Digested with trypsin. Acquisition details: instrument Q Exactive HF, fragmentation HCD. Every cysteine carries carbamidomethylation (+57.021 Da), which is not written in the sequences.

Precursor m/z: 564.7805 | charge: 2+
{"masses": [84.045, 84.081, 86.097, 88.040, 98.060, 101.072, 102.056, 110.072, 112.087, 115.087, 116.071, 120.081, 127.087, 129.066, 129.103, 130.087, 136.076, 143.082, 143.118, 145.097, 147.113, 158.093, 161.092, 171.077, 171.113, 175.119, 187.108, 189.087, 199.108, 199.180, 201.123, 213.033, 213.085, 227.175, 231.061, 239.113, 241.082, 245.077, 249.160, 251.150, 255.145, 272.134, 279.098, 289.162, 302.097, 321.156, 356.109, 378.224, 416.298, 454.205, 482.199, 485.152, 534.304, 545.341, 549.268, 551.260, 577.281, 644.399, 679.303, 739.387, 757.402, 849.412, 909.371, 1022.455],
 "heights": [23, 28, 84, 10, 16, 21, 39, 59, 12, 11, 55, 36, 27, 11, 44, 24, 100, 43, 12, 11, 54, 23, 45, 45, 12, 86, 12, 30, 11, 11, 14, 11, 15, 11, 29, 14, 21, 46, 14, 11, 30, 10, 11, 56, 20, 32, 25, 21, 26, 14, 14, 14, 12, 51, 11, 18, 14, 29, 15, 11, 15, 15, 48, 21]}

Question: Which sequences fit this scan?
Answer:
1. [Gln->pyro-Glu]-QEDEVELRK 99%

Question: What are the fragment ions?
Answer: y1 +K at 147.11 | y3 +LR at 416.30 | y4 +E at 545.34 | b2 +[Gln->pyro-Glu]-QE at 241.08 | b3 +D at 356.11 | b4 +E at 485.15 | y1-H2O at 129.10 | y1-NH3 at 130.09 | y6-H2O++ at 378.22 | a1 at 84.05 | a2 at 213.09 | Imm-K-NH3 at 84.08 | Imm-L/I at 86.10 | Imm-D at 88.04 | Imm-Q at 101.07 | Imm-E at 102.06 | Imm-R-NH3 at 112.09

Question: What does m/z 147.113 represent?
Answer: m/z 147.113 is y1: the last residue (K), charge 1+.

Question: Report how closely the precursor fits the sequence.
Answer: From the calculated m/z, 564.7802, an error of +0.5 ppm follows.

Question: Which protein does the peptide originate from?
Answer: Amidase domain-containing protein (faah-3, O45089, Caenorhabditis elegans), residues 507 to 515.